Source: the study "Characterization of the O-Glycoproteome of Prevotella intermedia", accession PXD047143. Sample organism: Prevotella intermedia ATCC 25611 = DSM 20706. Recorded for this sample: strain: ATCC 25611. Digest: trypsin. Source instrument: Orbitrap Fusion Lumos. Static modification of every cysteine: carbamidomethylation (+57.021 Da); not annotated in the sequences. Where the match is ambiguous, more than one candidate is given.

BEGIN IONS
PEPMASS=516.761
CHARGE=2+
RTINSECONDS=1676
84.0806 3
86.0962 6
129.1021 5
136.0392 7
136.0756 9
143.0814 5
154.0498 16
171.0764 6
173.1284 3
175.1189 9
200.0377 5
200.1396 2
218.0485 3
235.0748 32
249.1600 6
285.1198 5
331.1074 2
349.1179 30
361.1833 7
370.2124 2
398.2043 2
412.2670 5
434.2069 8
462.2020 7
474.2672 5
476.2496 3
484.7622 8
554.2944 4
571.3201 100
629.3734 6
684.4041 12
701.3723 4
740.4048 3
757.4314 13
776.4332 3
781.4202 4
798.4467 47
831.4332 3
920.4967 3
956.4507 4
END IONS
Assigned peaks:
175.1189,y1 +R
361.1833,y3 +GE
474.2672,y4 +L
571.3201,y5 +P
684.4041,y6 +L
798.4467,y7 +N
235.0748,b2 +SM[Oxidation]
349.1179,b3 +N
462.2020,b4 +L
554.2944,y5-NH3
781.4202,y7-NH3
171.0764,b2-CH4SO
285.1198,b3-CH4SO
331.1074,b3-H2O
398.2043,b4-CH4SO
434.2069,a4
484.7622,precursor-CH4SO²⁺
86.0962,Imm-L/I
Matches:
1. SM[Oxidation]NLPLGER (confidence 99%)
PTMs: oxidation on M2
Formula: C42H73N13O15S
Theoretical neutral mass: 1031.5070 Da
Intensity explained: 72%
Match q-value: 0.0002
Neutral mass: 1031.507 Da